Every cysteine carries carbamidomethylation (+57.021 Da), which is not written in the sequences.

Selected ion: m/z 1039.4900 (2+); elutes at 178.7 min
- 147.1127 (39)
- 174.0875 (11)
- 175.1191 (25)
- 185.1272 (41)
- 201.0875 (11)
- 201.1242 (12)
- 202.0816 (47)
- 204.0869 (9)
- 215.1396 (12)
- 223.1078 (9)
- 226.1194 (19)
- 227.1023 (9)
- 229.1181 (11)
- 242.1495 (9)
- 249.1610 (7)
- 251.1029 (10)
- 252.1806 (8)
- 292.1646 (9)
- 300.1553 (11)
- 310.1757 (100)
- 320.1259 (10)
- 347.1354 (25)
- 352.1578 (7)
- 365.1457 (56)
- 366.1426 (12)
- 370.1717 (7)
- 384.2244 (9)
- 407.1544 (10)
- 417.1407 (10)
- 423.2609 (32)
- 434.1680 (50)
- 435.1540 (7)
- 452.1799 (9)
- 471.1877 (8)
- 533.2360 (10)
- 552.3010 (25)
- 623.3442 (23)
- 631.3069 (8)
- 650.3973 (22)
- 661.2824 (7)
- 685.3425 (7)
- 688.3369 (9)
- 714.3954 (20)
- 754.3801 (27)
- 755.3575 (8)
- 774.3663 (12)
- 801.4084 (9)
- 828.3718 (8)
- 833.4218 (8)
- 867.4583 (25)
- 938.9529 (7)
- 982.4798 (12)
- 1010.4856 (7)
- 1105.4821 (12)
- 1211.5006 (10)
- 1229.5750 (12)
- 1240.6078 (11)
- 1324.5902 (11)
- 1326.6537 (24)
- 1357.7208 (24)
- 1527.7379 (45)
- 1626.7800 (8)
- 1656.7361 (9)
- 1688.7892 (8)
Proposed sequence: NSYSVSNSEKDIMAEIYK
ID confidence: very high, 99%
Competing matches: none close
Modifications: none
Calculated monoisotopic mass: 2076.9674 Da
Precursor mass error: -0.9 ppm
Explained intensity: 63%
Bonds covered: 13 of 17
Source protein: Cathepsin B (CTSB, P07858)
Position in protein: 228-245
Protein's organism: Homo sapiens
Precursor neutral mass: 2076.965 Da
Order taken from the database: N1-S2, S6-N7, S8-K10
What each peak is: 147.11 y1 | 174.09 a2 | 201.09 int(AE) | 201.12 int(DI-CO) | 202.08 b2 | 223.11 int(SY-CO) | 229.12 int(DI) | 251.10 int(SY) | 292.16 y2-H2O | 310.18 y2 | 347.14 b3-H2O | 365.15 b3 | 423.26 y3 | 434.17 b4-H2O | 435.15 b4-NH3 | 452.18 b4 | 533.24 b5-H2O | 552.30 y4 | 623.34 y5 | 754.38 y6 | 755.36 y13-H2O 2+ | 828.37 b15 2+ | 867.46 y7 | 938.95 y16 2+ | 982.48 y8 | 1211.50 b11 | 1324.59 b12 | 1326.65 y11 | 1527.74 y13 | 1626.78 y14

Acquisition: Sample source (organism): Homo sapiens. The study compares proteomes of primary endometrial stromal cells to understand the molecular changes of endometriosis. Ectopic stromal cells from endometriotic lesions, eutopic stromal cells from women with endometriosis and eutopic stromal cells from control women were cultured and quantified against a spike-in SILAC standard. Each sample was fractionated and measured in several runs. Sample conditions: material: eutopic endometrial stromal cells; method: SILAC spike-in standard, Q Exactive LC-MS/MS. Ion dissociation was performed by HCD.